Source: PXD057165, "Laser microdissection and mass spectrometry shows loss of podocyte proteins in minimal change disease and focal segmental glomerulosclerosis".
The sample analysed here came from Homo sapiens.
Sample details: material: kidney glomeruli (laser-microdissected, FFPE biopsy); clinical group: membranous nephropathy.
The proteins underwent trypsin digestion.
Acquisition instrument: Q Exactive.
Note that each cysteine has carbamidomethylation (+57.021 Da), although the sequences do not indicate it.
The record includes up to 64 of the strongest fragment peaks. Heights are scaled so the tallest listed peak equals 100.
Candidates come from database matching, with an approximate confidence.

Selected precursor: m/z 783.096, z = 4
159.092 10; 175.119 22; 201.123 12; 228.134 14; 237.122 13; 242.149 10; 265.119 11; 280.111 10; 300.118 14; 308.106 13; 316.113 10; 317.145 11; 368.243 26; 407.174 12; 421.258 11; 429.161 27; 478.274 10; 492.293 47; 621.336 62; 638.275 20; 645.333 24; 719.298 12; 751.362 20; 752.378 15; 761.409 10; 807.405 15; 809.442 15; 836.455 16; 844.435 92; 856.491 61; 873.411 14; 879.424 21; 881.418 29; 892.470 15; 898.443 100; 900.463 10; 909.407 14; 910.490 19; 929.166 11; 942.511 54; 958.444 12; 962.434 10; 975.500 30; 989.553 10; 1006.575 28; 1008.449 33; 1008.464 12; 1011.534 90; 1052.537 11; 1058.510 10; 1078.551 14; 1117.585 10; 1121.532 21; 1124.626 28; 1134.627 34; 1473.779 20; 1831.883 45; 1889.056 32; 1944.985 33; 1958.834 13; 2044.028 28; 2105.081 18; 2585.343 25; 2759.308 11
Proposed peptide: MTEEEVEMLVAGHEDSNGCINYEAFVR
Reliability: 90%
Modifications: only the fixed ones; Calculated monoisotopic mass: 3128.3525 Da; Protein: Myosin light polypeptide 6 (MYL6, P60660); Measured neutral mass: 3128.355 Da
Identified fragments:
159.092 10 <n/a>; 175.119 22 <y1>; 201.123 12 <n/a>; 228.134 14 <internal-VAG>; 237.122 13 <n/a>; 242.149 10 <n/a>; 265.119 11 <n/a>; 280.111 10 <n/a>; 300.118 14 <n/a>; 308.106 13 <n/a>; 316.113 10 <n/a>; 317.145 11 <n/a>; 368.243 26 <n/a>; 407.174 12 <n/a>; 421.258 11 <y3>; 429.161 27 <n/a>; 478.274 10 <n/a>; 492.293 47 <y4>; 621.336 62 <y5>; 638.275 20 <n/a>; 645.333 24 <n/a>; 719.298 12 <b6>; 751.362 20 <n/a>; 752.378 15 <n/a>; 761.409 10 <n/a>; 807.405 15 <n/a>; 809.442 15 <n/a>; 836.455 16 <n/a>; 844.435 92 <n/a>; 856.491 61 <n/a>; 873.411 14 <n/a>; 879.424 21 <n/a>; 881.418 29 <y7-17>; 892.470 15 <n/a>; 898.443 100 <y7>; 900.463 10 <n/a>; 909.407 14 <n/a>; 910.490 19 <n/a>; 929.166 11 <n/a>; 942.511 54 <n/a>; 958.444 12 <n/a>; 962.434 10 <n/a>; 975.500 30 <n/a>; 989.553 10 <n/a>; 1006.575 28 <n/a>; 1008.449 33 <n/a>; 1008.464 12 <n/a>; 1011.534 90 <y8>; 1052.537 11 <n/a>; 1058.510 10 <n/a>; 1078.551 14 <n/a>; 1117.585 10 <n/a>; 1121.532 21 <n/a>; 1124.626 28 <n/a>; 1134.627 34 <n/a>; 1473.779 20 <n/a>; 1831.883 45 <n/a>; 1889.056 32 <n/a>; 1944.985 33 <n/a>; 1958.834 13 <b18>; 2044.028 28 <n/a>; 2105.081 18 <n/a>; 2585.343 25 <n/a>; 2759.308 11 <n/a>